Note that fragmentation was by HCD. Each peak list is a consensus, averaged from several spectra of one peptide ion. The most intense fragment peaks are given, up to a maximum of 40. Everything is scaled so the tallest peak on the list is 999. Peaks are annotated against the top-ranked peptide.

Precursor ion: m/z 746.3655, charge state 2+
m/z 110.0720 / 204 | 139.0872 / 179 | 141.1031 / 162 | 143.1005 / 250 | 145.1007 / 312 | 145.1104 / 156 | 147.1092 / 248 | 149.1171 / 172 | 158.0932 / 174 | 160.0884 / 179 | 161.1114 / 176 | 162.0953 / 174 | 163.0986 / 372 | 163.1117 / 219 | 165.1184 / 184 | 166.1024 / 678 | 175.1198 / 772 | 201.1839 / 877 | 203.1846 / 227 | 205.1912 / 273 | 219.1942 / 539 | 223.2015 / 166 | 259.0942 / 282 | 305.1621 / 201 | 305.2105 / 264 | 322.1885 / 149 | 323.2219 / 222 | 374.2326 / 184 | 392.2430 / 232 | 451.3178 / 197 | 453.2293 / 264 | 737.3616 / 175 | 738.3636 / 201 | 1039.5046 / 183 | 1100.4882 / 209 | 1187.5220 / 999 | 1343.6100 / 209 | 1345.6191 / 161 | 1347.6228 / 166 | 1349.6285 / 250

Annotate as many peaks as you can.
175.1198: y1
322.1885: y2
453.2293: y3
738.3636: y6
1100.4882: y9
392.2430: b1
1039.5046: b7
158.0932: y1-NH3
305.1621: y2-NH3
737.3616: parent-H2O^2
305.2105: tag ion

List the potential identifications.
(+304.21)-STC(+57.02)TGVEMFR, probability 99%

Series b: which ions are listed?
b1 and b7.

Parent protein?
Elongation factor Tu 2 (tufB, P0CE48), residues 254 to 263; number of other genes with the same peptide: 1.